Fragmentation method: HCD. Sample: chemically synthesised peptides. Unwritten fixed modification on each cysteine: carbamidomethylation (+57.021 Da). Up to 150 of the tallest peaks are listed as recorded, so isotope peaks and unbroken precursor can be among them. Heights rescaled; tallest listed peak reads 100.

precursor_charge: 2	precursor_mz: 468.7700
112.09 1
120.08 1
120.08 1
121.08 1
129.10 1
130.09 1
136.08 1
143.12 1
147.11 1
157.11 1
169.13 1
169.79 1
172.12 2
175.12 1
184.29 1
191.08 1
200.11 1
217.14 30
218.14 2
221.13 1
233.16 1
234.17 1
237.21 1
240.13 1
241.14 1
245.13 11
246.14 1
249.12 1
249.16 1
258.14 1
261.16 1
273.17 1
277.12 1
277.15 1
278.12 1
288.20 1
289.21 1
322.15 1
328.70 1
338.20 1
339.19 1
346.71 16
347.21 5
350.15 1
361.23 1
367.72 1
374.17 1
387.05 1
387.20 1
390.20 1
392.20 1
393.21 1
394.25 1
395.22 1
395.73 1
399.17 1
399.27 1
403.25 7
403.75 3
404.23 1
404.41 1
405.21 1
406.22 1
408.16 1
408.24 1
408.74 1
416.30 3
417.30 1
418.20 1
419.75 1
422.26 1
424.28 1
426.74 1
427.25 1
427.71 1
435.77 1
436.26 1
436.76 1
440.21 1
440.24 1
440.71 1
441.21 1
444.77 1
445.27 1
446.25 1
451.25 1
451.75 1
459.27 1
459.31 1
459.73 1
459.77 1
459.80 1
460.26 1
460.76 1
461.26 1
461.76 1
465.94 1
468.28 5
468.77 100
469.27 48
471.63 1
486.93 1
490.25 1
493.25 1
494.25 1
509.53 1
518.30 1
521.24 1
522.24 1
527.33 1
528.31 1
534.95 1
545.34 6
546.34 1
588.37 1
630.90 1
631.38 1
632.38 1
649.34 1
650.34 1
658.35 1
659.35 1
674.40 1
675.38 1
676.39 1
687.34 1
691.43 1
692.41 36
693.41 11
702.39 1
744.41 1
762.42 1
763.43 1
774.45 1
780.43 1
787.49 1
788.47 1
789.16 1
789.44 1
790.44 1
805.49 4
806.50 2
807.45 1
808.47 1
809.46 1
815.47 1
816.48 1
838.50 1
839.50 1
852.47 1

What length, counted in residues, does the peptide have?
7 residues in total.

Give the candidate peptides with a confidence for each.
MIFEKLR
Assignment confidence: high
Other possibilities: -

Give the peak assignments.
y1 = 175.12; y2 = 288.20; y3 = 416.30; y4 = 545.34; y4++ = 273.17; y5 = 692.41; y5++ = 346.71; y6 = 805.49; y6++ = 403.25; b2 = 245.13; b3 = 392.20; b4 = 521.24; b5 = 649.34; b6 = 762.42; y1-H2O = 157.11; y3-NH3 = 399.27; y4-H2O = 527.33; y4-NH3 = 528.31; y5-H2O = 674.40; y5-NH3 = 675.38; y5-NH3++ = 338.20; y6-NH3 = 788.47; y6-H2O++ = 394.25; b6-H2O = 744.41; a2 = 217.14; a4 = 493.25; parent-H2O++ = 459.77; parent-NH3++ = 460.26; parent++ = 468.77; int. IF-CO = 233.16; int. EK-H2O = 240.13; int. FE-CO = 249.12; int. EK = 258.14; int. IF = 261.16; int. FE = 277.12; int. FEK-H2O = 387.20; int. IFE = 390.20; int. FEK = 405.21; int. IFEK = 518.30; imm(R-NH3) = 112.09; imm(F) = 120.08; imm(F) isotope = 121.08; a2 isotope = 218.14; int. IF-CO isotope = 234.17; int. EK-H2O isotope = 241.14; b2 isotope = 246.14; int. FE isotope = 278.12; y2 isotope = 289.21; y5++ isotope = 347.21; b3 isotope = 393.21; y6++ isotope = 403.75; int. FEK isotope = 406.22; y3 isotope = 417.30; parent-NH3++ isotope = 460.76; parent-NH3++ 2nd isotope = 461.26; parent-NH3++ 3rd isotope = 461.76; parent++ isotope = 469.27; a4 isotope = 494.25; b4 isotope = 522.24; y4 isotope = 546.34; b5 isotope = 650.34; y5-NH3 isotope = 676.39; y5 isotope = 693.41; b6 isotope = 763.43; y6 isotope = 806.50

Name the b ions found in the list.
b2, b3, b4, b5 and b6.

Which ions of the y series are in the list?
y1, y2, y3, y4, y5 and y6.

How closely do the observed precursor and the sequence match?
From the calculated m/z, 468.7704, an error of -0.9 ppm follows.